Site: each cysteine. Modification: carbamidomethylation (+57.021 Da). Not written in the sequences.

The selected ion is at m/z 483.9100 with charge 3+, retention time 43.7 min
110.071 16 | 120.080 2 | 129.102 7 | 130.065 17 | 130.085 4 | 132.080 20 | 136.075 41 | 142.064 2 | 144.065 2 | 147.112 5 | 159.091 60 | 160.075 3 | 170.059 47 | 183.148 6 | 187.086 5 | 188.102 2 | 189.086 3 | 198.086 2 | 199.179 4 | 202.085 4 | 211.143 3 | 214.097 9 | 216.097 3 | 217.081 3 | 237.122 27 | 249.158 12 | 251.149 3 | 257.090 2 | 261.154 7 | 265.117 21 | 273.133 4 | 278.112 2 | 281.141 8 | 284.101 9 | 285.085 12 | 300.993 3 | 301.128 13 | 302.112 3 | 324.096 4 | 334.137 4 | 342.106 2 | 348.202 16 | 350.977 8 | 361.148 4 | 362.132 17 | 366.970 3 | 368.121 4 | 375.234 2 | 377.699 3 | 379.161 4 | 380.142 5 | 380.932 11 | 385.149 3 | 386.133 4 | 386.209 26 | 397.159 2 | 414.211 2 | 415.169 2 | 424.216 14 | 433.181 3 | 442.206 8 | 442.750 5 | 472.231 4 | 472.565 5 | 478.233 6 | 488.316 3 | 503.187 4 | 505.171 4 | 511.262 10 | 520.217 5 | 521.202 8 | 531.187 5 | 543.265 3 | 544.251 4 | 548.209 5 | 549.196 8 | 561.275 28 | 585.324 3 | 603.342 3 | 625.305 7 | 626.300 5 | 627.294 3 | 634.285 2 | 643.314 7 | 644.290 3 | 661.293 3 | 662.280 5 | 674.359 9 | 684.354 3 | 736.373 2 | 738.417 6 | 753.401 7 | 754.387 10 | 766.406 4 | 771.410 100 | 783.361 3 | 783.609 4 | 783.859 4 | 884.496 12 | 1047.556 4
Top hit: WN[Deamidated]TYIPLHYNK
Confidence: 0.99
Matched intensity: 66%
Bond coverage: 9 of 10
Source protein: Starch-binding domain-containing protein 1 (STBD1, O95210)
Neutral mass: 1448.708 Da
Order not fixed by the main ion series: W1-N2
Peak assignments: {"147.112": "y1", "261.154": "y2", "424.216": "y3", "561.275": "y4", "281.141": "y4++", "674.359": "y5", "771.410": "y6", "386.209": "y6++", "884.496": "y7", "442.750": "y7++", "1047.556": "y8", "302.112": "b2", "129.102": "y1-H2O", "130.085": "y1-NH3", "543.265": "y4-H2O", "544.251": "y4-NH3", "754.387": "y6-NH3", "377.699": "y6-NH3++", "284.101": "b2-H2O", "285.085": "b2-NH3", "385.149": "b3-H2O", "386.133": "b3-NH3", "548.209": "b4-H2O", "549.196": "b4-NH3", "661.293": "b5-H2O", "662.280": "b5-NH3", "478.233": "prec-NH3+++", "183.148": "int(IP-CO)", "189.086": "int(N[Deamidated]T-CO)", "211.143": "int(IP)", "217.081": "int(N[Deamidated]T)", "237.122": "int(TY-CO)", "251.149": "int(LH)", "265.117": "int(TY)", "273.133": "int(HY-CO)", "278.112": "int(YN)", "301.128": "int(HY)", "348.202": "int(PLH)", "362.132": "int(N[Deamidated]TY-H2O)", "380.142": "int(N[Deamidated]TY)", "414.211": "int(LHY)", "415.169": "int(HYN)", "511.262": "int(PLHY)", "625.305": "int(PLHYN)", "110.071": "immonium H", "136.075": "immonium Y", "159.091": "immonium W"}

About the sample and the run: Organism: Homo sapiens. Proteins were subjected to digestion with trypsin. Fragmentation by HCD.